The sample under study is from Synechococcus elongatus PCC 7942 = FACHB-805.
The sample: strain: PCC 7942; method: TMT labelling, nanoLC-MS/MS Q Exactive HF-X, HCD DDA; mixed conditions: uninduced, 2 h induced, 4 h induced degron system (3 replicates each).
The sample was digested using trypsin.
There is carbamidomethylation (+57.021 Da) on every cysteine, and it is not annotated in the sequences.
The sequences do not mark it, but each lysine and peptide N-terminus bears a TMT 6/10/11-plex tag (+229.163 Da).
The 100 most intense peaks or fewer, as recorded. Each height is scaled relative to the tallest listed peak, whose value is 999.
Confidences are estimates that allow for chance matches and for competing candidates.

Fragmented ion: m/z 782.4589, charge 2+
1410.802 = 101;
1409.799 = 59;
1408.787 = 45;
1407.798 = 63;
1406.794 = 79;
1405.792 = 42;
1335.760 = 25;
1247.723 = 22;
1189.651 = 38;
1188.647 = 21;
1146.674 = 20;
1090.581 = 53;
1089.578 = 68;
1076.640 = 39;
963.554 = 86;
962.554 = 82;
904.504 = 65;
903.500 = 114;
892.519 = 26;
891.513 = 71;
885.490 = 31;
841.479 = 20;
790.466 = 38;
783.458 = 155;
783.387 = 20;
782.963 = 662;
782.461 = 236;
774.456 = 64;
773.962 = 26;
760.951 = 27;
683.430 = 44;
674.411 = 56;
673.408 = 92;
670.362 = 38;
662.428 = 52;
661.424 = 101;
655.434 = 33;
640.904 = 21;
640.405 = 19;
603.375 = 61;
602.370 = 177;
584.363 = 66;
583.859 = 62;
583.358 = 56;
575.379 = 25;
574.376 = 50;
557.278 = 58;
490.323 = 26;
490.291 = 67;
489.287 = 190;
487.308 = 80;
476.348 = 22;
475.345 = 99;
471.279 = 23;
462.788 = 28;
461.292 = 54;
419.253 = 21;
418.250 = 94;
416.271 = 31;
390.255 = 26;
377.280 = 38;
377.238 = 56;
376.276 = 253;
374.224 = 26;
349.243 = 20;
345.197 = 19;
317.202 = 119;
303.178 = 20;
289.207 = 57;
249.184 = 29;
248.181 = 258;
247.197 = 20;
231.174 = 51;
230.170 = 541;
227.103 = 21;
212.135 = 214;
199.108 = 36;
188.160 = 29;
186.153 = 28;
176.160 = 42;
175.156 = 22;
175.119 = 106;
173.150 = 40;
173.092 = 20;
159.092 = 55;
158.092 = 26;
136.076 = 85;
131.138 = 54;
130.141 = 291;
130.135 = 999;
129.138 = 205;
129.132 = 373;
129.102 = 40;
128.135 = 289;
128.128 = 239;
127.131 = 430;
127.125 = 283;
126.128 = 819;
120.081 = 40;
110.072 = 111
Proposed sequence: STAIATEWVK 0.99
Modifications: only the fixed ones | Chemical formula: C66[13C]8H120N14[15N]2O20 | Calculated mass: 1562.9074 Da | Mass error: -2.6 ppm | Share of listed intensity explained: 70% | Bonds covered: 9 of 9 | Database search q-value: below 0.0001 | Measured neutral mass: 1562.903 Da | Order not shown by the fragments: none
Peak labels: y(1) +K (376.276) | y(2) +V (475.345) | y(3) +W (661.424) | y(4) +E (790.466) | y(5) +T (891.513) | y(6) +A (962.554) | y(8) +AI (1146.674) | y(9) +T (1247.723) | b(1) +S (317.202) | b(2) +T (418.250) | b(3) +A (489.287) | b(4) +I (602.370) | b(5) +A (673.408) | b(6) +T (774.456) | b(7) +E (903.500) | b(8) +W (1089.578) | b(9) +V (1188.647) | b(3)-H2O (471.279) | b(4)-H2O (584.363) | b(7)-H2O (885.490) | a(1) (289.207) | a(2) (390.255) | a(3) (461.292) | a(4) (574.376) | prec++ (782.461) | Imm-W (159.092) | intact tag (230.170) | reporter ion (126.128) | reporter ion (127.125) | reporter ion (127.131) | reporter ion (128.128) | reporter ion (128.135) | reporter ion (129.132) | reporter ion (129.138) | reporter ion (130.135) | reporter ion (130.141) | reporter ion (131.138) | intact tag M+1 (231.174) | y(1) M+1 (377.280) | b(2) M+1 (419.253) | y(2) M+1 (476.348) | b(3) M+1 (490.291) | a(4) M+1 (575.379) | b(4) M+1 (603.375) | y(3) M+1 (662.428) | b(5) M+1 (674.411) | y(5) M+1 (892.519) | b(7) M+1 (904.504) | y(6) M+1 (963.554) | b(8) M+1 (1090.581)